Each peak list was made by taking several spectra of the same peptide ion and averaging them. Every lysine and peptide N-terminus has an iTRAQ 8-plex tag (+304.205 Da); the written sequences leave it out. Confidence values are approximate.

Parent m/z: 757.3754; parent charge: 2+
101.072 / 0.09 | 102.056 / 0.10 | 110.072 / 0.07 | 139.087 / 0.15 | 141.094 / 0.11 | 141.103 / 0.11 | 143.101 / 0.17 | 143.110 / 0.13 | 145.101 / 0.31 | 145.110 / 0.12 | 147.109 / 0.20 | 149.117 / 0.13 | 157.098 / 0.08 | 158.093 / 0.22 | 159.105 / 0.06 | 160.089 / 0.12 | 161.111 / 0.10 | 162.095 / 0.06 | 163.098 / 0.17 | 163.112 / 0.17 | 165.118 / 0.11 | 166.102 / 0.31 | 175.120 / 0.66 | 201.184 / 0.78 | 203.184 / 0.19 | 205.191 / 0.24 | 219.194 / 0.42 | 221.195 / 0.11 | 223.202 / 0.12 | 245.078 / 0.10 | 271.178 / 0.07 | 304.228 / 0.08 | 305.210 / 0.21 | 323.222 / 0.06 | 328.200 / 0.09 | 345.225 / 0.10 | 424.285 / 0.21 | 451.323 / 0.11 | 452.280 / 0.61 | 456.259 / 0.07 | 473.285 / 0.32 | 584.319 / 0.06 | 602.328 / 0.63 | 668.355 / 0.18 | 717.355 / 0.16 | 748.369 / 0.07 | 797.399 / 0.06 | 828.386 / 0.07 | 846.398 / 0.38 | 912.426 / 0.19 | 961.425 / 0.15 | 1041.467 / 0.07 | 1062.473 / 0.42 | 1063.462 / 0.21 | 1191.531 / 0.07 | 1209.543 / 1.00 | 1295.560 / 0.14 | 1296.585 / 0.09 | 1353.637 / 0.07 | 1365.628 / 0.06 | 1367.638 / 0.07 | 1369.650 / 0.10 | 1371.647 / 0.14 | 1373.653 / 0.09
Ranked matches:
1. FTDEDEQGLR	very strong
Modified residues: only the fixed ones
Backbone bonds with an ion: 8 of 9
Species: Escherichia coli
Interpreted peaks: immonium Q = 101.072; immonium E = 102.056; y1-NH3 = 158.093; y1 = 175.120; DE internal = 245.078; y2-NH3 = 271.178; cleaved tag = 305.210; y3-NH3 = 328.200; y3 = 345.225; a1 = 424.285; b1 = 452.280; y4-NH3 = 456.259; y4 = 473.285; y5-H2O = 584.319; y5 = 602.328; b3 = 668.355; y6 = 717.355; precursor-H2O^2 = 748.369; b4 = 797.399; y7-H2O = 828.386; y7 = 846.398; b5 = 912.426; y8 = 961.425; b6 = 1041.467; y9 = 1062.473; y9 13C = 1063.462

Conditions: Sample source (organism): Escherichia coli. Tandem mass spectra were obtained by HCD.